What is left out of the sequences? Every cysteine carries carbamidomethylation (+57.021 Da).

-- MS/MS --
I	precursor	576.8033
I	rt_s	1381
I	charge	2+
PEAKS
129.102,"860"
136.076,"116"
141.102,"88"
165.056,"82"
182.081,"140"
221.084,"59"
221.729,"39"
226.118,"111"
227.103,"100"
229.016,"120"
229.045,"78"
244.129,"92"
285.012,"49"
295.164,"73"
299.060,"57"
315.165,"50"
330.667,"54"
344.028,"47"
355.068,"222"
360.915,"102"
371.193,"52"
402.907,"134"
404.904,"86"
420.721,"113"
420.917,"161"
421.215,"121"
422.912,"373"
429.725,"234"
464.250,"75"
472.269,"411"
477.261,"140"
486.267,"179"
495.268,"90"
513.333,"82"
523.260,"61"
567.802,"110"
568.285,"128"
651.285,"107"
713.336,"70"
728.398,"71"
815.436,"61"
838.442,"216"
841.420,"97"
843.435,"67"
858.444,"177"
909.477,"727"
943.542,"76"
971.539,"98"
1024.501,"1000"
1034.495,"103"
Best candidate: KDAGQRTTIY (almost certain, 99%)
PTMs: none
Formula: C49H81N15O17
Precursor error: -1.2 ppm
Intensity explained: 49%
Bond coverage: 5 of 9
Taxon: Homo sapiens
Precursor neutral mass: 1151.592 Da
Residues whose order the peaks leave open: G4-T8
Fragment assignments:
imm Y	136.08
y1+	182.08
b2-H2O+	226.12
b2-NH3+	227.10
b2+	244.13
y2+	295.16
b3+	315.17
b8-H2O++	420.72
b8-NH3++	421.22
b8++	429.73
b9-H2O++	477.26
b9++	486.27
precursor-H2O++	567.80
precursor-NH3++	568.29
y7+	838.44
b8-NH3+	841.42
b8+	858.44
y8+	909.48
y9+	1024.50

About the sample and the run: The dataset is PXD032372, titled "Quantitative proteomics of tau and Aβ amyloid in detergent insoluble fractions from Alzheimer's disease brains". Species sampled: Homo sapiens. The sample: material: frontal cortex; clinical group: Alzheimer's disease. Proteins were subjected to digestion with Lys-N. Acquired on Orbitrap Eclipse with HCD.